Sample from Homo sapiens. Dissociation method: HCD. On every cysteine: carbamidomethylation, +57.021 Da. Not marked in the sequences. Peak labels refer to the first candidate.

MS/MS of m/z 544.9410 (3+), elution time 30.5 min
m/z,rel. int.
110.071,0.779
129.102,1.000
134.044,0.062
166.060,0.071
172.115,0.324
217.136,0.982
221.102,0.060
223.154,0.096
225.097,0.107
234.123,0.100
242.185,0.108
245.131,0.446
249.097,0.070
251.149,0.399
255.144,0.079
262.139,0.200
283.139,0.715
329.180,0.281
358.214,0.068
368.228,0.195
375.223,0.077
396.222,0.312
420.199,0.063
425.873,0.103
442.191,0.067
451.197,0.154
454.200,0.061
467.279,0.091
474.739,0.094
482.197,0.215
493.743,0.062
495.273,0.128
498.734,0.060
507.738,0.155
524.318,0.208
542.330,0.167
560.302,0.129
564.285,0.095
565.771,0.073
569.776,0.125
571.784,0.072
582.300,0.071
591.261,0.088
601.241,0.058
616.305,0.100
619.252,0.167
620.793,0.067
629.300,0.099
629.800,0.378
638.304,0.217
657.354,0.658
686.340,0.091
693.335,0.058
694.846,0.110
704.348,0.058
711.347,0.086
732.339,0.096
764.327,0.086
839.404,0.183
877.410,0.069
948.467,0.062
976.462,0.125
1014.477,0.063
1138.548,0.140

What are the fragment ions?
{"110.071": "immonium H", "134.044": "y1", "217.136": "a2", "223.154": "internal LH-CO", "225.097": "internal HS", "242.185": "internal LK", "245.131": "b2", "251.149": "internal LH", "262.139": "y2", "283.139": "internal PGQ", "329.180": "y6²⁺", "358.214": "b3", "375.223": "y3", "396.222": "internal PGQL", "420.199": "internal QHPG", "425.873": "y11³⁺", "467.279": "a4", "482.197": "internal HSEQ", "495.273": "b4", "524.318": "internal PGQLK", "560.302": "y5", "565.771": "b10²⁺", "569.776": "y10²⁺", "582.300": "b5", "620.793": "b11-H2O²⁺", "629.300": "y11-H2O²⁺", "629.800": "b11²⁺", "638.304": "y11²⁺", "657.354": "y6", "686.340": "b12²⁺", "693.335": "b6-H2O", "694.846": "y12²⁺", "711.347": "b6", "839.404": "b7", "948.467": "a8", "976.462": "b8", "1138.548": "y10"}

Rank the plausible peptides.
MLLHSEQHPGQLKD, probability 0.99